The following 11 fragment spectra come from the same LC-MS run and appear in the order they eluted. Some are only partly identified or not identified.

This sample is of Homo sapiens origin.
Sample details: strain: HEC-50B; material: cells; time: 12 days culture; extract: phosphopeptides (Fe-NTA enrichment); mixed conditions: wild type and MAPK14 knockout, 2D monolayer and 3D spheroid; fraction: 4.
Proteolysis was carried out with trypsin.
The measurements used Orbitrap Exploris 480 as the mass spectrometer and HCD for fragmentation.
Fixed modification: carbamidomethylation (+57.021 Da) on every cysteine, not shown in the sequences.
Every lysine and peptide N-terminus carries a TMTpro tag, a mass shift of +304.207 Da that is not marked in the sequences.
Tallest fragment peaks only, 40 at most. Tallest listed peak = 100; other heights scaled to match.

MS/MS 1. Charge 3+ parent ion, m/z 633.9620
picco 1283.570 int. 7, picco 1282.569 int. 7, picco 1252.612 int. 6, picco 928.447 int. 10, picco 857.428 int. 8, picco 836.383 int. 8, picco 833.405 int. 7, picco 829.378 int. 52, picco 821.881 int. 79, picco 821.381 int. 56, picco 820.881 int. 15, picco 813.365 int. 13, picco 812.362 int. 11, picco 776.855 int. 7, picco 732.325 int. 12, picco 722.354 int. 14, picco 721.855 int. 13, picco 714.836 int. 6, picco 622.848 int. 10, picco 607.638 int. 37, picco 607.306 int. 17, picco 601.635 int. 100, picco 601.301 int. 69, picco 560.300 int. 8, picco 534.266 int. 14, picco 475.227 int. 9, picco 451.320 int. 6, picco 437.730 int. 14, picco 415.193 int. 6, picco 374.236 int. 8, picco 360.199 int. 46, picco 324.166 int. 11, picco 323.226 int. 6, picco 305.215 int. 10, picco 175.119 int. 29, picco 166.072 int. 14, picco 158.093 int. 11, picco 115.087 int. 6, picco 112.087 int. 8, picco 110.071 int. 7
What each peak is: {"175.119": "y1", "360.199": "y3", "475.227": "y4", "732.325": "y7", "829.378": "y8", "415.193": "y8^2", "928.447": "y9", "714.836": "y13^2", "158.093": "y1-NH3", "534.266": "b2-H3PO4", "437.730": "b5-H3PO4^2", "721.855": "b11-H3PO4^2", "601.301": "parent-H3PO4^3", "112.087": "Imm-R-NH3", "305.215": "cleaved tag", "601.635": "parent-H3PO4^3 iso1", "722.354": "b11-H3PO4^2 iso1"}
Shortlist:
- S[Phospho]CPSRVPGAEDNAR (98%)

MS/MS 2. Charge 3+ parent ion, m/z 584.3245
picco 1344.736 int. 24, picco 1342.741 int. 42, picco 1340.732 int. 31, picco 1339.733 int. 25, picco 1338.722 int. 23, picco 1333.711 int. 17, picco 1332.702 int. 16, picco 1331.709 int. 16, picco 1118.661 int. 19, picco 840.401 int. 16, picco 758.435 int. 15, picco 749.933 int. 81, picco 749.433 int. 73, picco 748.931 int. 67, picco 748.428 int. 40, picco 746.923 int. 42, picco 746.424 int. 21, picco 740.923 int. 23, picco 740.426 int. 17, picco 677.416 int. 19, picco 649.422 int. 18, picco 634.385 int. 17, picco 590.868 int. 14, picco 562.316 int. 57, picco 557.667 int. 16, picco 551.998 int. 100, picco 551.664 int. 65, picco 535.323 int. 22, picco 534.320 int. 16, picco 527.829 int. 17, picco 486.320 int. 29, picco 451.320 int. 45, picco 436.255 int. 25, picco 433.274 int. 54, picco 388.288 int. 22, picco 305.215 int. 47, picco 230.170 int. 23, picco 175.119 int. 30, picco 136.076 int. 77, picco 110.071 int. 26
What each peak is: {"175.119": "y1", "436.255": "b1", "535.323": "b2", "1118.661": "y8-H3PO4", "551.664": "parent-H3PO4^3", "305.215": "cleaved tag", "551.998": "parent-H3PO4^3 iso1"}
Shortlist:
- MVTGNGS[Phospho]LKR (65%)
- MVT[Phospho]GNGSLKR (20%)
Too few site-determining ions to place the modification firmly.

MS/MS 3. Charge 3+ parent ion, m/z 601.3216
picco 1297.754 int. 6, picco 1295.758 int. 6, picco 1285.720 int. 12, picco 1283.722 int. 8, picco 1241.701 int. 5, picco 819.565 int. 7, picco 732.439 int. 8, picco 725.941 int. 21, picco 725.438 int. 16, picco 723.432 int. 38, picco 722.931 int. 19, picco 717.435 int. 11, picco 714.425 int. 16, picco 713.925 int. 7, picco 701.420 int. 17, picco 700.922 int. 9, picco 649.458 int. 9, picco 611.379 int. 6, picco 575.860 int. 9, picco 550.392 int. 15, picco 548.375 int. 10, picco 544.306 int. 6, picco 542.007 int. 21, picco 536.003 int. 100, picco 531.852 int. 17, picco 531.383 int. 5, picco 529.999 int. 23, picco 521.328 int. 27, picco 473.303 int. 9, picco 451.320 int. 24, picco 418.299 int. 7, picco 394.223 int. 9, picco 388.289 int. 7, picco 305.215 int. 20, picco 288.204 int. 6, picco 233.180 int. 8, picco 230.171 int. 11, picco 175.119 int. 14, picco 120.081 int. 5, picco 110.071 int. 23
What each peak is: {"451.320": "y1", "550.392": "y2", "649.458": "y3", "819.565": "y5", "531.852": "y7^2", "305.215": "cleaved tag"}
Shortlist:
- T[Phospho]SS[Phospho]SRAVVVK (30%)
- T[Phospho]S[Phospho]SSRAVVVK (20%)
- TS[Phospho]S[Phospho]SRAVVVK (20%)
- T[Phospho]SSS[Phospho]RAVVVK (10%)
Too few site-determining ions to place the modification firmly.

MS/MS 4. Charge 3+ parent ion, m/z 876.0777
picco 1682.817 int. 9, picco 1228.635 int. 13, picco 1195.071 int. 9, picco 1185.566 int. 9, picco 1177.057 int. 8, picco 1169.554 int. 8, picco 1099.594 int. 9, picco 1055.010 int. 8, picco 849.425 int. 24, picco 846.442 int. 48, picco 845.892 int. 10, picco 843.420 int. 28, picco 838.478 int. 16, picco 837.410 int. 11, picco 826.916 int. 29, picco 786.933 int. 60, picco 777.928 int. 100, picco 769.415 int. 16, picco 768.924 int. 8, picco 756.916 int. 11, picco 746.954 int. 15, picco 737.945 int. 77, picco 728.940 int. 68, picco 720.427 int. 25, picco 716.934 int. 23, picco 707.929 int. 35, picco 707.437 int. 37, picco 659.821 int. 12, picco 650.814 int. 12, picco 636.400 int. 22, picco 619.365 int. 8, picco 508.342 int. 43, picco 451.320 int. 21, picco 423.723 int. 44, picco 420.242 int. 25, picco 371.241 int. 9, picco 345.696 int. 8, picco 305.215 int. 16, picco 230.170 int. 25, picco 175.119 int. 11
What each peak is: {"451.320": "y1", "508.342": "y2", "636.400": "y3", "707.437": "y4", "838.478": "y5", "1099.594": "y8", "1228.635": "y9", "1682.817": "y14", "420.242": "b1", "345.696": "b4^2", "1055.010": "y19-H3PO4^2", "846.442": "b6-H3PO4", "423.723": "b6-H3PO4^2", "650.814": "b11-H3PO4^2", "845.892": "b15-H3PO4^2", "843.420": "parent-H3PO4^3", "305.215": "cleaved tag"}
Shortlist:
- DGGRSS[Phospho]PGGQDEGGFMAQGK (85%)
- DGGRS[Phospho]SPGGQDEGGFMAQGK (10%)
Too few site-determining ions to place the modification firmly.

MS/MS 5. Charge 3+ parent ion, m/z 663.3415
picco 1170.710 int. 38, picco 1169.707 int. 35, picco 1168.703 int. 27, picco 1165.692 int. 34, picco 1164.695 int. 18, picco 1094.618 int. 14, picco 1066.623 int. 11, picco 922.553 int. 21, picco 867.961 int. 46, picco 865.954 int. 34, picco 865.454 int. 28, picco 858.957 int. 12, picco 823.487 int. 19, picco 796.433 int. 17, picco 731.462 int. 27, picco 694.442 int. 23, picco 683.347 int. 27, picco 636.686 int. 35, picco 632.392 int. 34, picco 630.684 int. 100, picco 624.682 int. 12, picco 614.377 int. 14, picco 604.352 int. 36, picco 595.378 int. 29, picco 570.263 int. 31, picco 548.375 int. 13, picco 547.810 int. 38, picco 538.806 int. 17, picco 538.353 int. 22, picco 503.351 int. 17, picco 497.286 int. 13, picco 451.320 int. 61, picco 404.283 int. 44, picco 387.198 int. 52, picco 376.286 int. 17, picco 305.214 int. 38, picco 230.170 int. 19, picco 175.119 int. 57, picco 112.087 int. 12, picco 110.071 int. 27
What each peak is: {"175.119": "y1", "387.198": "y3", "497.286": "b7^2", "1094.618": "b8", "547.810": "b8^2", "604.352": "b9^2", "570.263": "y5-H3PO4", "683.347": "y6-H3PO4", "796.433": "y7-H3PO4", "538.806": "b8-H2O^2", "1066.623": "a8", "630.684": "parent-H3PO4^3", "112.087": "Imm-R-NH3", "305.214": "cleaved tag"}
Shortlist:
- RLSSSSATLLNS[Phospho]PDR (90%)

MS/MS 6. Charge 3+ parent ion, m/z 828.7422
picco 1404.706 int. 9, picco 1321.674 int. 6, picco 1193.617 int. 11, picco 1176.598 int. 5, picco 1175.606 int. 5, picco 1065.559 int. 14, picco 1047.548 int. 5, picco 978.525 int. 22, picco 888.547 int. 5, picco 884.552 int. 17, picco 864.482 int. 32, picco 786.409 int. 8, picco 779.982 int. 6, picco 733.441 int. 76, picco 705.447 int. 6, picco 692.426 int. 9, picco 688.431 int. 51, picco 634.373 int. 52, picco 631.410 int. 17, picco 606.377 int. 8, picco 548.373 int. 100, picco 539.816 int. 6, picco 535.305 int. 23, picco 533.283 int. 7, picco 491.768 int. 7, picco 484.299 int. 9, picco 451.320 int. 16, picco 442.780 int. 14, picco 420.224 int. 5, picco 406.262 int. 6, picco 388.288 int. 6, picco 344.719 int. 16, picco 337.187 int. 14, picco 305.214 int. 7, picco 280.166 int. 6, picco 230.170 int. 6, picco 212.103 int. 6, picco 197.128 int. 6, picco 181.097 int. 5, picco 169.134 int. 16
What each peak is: {"451.320": "y1", "548.373": "y2", "786.409": "y4", "491.768": "y6^2", "406.262": "b1", "535.305": "b2", "634.373": "b3", "733.441": "b4", "864.482": "b5", "978.525": "b6", "1065.559": "b7", "1193.617": "b8", "1321.674": "b9", "631.410": "y3-H3PO4", "688.431": "y4-H3PO4", "344.719": "y4-H3PO4^2", "884.552": "y6-H3PO4", "442.780": "y6-H3PO4^2", "533.283": "y7-H3PO4^2", "1047.548": "b7-H2O", "1175.606": "b8-H2O", "1176.598": "b8-NH3", "1404.706": "b10-H3PO4", "606.377": "a3", "705.447": "a4", "169.134": "int(PV-CO)", "197.128": "int(PV)", "305.214": "cleaved tag"}
Shortlist:
- TEVVMNSQQT[Phospho]PVGT[Phospho]PK (99%)

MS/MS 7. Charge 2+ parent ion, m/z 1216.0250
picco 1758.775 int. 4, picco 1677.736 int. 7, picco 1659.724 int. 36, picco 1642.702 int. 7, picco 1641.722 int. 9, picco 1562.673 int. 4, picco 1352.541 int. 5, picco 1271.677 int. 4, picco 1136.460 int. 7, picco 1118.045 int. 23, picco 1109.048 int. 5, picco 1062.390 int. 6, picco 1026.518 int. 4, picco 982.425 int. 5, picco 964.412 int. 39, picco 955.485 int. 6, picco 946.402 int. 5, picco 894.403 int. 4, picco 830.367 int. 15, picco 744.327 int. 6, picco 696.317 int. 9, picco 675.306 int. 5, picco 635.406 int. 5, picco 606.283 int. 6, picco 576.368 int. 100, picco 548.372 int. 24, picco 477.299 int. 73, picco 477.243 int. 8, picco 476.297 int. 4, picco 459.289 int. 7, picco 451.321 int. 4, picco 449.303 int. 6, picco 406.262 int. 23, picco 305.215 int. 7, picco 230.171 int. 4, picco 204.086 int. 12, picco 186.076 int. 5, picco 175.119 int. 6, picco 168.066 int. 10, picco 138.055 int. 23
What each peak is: {"175.119": "y1", "477.243": "y4", "606.283": "y5", "406.262": "b1", "477.299": "b2", "576.368": "b3", "1271.677": "b10", "675.306": "y6-H3PO4", "1062.390": "y9-H3PO4", "964.412": "y18-H3PO4^2", "459.289": "b2-H2O", "449.303": "a2", "548.372": "a3", "305.215": "cleaved tag"}
Shortlist:
- TAVPPLSEGDGYS[Phospho]S[Phospho]ENTSR (60%)
- TAVPPLSEGDGY[Phospho]SS[Phospho]ENTSR (15%)
- TAVPPLS[Phospho]EGDGYSS[Phospho]ENTSR (10%)
Too few site-determining ions to place the modification firmly.

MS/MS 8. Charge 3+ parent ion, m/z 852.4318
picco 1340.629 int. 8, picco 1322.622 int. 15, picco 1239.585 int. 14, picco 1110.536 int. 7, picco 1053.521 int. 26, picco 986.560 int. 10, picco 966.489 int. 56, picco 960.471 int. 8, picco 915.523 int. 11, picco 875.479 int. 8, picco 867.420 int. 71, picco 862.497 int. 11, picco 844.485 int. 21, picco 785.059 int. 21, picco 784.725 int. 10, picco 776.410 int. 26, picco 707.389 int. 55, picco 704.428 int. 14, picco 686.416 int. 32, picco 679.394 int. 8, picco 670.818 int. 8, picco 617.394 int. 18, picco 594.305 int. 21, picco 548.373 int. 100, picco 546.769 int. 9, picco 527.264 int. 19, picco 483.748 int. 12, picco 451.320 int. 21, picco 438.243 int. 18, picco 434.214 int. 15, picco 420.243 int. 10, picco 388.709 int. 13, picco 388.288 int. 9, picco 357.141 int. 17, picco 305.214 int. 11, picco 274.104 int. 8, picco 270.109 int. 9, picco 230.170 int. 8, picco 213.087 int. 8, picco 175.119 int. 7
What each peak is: {"451.320": "y1", "548.373": "y2", "960.471": "y6", "420.243": "b1", "594.305": "b3", "707.389": "b4", "867.420": "b5", "966.489": "b6", "1053.521": "b7", "1110.536": "b8", "1239.585": "b9", "1340.629": "b10", "617.394": "y3-H3PO4", "704.428": "y4-H3PO4", "862.497": "y6-H3PO4", "1322.622": "b10-H2O", "679.394": "a4", "274.104": "int(SGE)", "305.214": "cleaved tag"}
Shortlist:
- DSSLCVSGETLAAGTSS[Phospho]PK (85%)

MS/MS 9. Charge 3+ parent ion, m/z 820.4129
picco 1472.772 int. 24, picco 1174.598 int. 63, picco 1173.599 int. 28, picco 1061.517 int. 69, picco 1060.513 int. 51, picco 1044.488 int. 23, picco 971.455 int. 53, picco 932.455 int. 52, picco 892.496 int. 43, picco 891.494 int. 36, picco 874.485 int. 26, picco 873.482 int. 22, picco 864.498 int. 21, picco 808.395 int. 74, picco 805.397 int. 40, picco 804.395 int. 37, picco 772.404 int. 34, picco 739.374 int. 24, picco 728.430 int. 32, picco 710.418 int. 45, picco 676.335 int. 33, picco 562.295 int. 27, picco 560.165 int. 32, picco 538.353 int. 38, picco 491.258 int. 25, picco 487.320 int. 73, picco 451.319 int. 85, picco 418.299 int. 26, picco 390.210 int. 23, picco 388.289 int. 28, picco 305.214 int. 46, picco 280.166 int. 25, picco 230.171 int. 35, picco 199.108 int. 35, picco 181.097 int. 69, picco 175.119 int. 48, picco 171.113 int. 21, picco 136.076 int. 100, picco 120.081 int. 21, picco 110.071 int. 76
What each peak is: {"175.119": "y1", "390.210": "y3", "491.258": "y4", "562.295": "y5", "676.335": "y6", "804.395": "y7", "932.455": "y8", "1060.513": "y9", "1173.599": "y10", "418.299": "b1", "739.374": "b4", "487.320": "b2-H3PO4", "728.430": "b5-H3PO4", "808.395": "b5-H2O", "891.494": "b6-H3PO4", "971.455": "b6-H2O", "171.113": "int(PT-CO)", "181.097": "int(PT-H2O)", "199.108": "int(PT)", "136.076": "Imm-Y", "305.214": "cleaved tag"}
Shortlist:
- LS[Phospho]PGSYPTVIQQQNATSQR (99%)

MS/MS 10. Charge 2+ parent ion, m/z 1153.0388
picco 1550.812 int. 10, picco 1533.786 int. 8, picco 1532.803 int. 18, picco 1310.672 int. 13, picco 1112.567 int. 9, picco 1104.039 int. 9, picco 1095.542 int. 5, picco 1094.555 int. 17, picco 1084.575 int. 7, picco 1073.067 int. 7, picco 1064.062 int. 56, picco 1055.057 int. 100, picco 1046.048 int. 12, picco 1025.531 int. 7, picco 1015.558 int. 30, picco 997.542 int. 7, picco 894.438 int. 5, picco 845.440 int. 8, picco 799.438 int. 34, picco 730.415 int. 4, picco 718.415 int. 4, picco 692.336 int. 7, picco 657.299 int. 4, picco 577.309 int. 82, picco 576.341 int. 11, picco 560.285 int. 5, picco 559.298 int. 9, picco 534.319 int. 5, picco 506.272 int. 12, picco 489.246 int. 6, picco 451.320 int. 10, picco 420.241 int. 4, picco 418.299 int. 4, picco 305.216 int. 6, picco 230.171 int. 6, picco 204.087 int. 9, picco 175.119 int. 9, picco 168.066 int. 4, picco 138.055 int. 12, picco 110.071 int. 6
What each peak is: {"175.119": "y1", "506.272": "y4", "577.309": "y5", "692.336": "y6", "1015.558": "y9", "420.241": "b1", "576.341": "b2", "730.415": "b4", "489.246": "y4-NH3", "559.298": "y5-H2O", "560.285": "y5-NH3", "997.542": "y9-H2O", "1084.575": "y10-H3PO4", "1310.672": "y12-H3PO4", "799.438": "b5-H3PO4", "1025.531": "b7-H3PO4", "1104.039": "parent-H3PO4^2", "305.216": "cleaved tag"}
Shortlist:
- DRPGS[Phospho]PES[Phospho]PLLDAPFSR (99%)

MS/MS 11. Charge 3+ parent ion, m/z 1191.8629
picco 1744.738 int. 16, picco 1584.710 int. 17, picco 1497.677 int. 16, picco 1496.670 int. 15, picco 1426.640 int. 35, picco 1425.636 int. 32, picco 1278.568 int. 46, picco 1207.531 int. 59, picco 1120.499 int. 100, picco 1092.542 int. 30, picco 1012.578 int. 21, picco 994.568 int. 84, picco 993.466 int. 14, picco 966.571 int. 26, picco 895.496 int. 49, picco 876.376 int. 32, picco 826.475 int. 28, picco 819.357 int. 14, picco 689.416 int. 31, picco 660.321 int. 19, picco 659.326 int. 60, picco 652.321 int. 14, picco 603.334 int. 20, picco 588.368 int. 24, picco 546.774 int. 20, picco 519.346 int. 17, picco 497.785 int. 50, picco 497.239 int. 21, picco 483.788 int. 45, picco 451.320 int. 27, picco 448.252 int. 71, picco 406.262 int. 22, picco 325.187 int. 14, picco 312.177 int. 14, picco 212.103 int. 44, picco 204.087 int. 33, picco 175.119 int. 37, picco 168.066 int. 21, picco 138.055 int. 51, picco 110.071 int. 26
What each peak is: {"175.119": "y1", "312.177": "y2", "659.326": "y5", "819.357": "y6", "876.376": "y7", "1120.499": "y9", "1207.531": "y10", "1278.568": "y11", "1425.636": "y12", "1496.670": "y13", "406.262": "b1", "519.346": "b2", "588.368": "b3-H3PO4", "689.416": "b4-H3PO4", "826.475": "b5-H3PO4", "993.466": "b6-H3PO4", "497.239": "b6-H3PO4^2", "1092.542": "b7-H3PO4", "546.774": "b7-H3PO4^2", "652.321": "b9-H3PO4^2", "1497.677": "b10-NH3", "1584.710": "b11-NH3", "212.103": "int(PN)", "325.187": "int(PNI)", "110.071": "Imm-H", "1426.640": "y12 iso1"}
Shortlist:
- TLS[Phospho]THS[Phospho]VPNISGATCSAFASPFGCPYSHR (85%)
- TLST[Phospho]HS[Phospho]VPNISGATCSAFASPFGCPYSHR (10%)
Too few site-determining ions to place the modification firmly.